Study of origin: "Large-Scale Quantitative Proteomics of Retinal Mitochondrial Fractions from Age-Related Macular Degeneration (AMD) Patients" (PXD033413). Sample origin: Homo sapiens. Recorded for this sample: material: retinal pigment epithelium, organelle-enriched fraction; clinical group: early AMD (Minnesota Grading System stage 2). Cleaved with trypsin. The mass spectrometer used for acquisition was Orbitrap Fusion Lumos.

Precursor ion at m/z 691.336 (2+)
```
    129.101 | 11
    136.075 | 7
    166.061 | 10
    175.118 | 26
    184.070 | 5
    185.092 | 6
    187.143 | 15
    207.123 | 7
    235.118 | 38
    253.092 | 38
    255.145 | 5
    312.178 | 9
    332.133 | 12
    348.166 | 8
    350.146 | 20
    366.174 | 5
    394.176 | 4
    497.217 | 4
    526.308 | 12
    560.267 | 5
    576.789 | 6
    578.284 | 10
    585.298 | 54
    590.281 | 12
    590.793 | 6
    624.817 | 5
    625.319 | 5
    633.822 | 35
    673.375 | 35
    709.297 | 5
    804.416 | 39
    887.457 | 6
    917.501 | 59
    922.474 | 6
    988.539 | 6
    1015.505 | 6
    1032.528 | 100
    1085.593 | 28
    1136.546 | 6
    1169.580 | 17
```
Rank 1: DPHDLMFTIHR
Est. probability: 99%
PTMs: none
Intensity explained: 78%
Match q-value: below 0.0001
Source protein: Cadherin-3 (CDH3, P22223)
Organism: Homo sapiens
Peaks accounted for: y1 = 175.118, y2 = 312.178, y4 = 526.308, y5 = 673.375, y6 = 804.416, y7 = 917.501, y8 = 1032.528, y9 = 1169.580, y9^2 = 585.298, y10^2 = 633.822, b3 = 350.146, b6 = 709.297, y8-NH3 = 1015.505, y9-NH3^2 = 576.789, y10-H2O^2 = 624.817, b3-H2O = 332.133, a2 = 185.092, PH-CO internal = 207.123, PH internal = 235.118, HD internal = 253.092, HDL internal = 366.174, HDLM internal = 497.217, y10-H2O^2 isotope = 625.319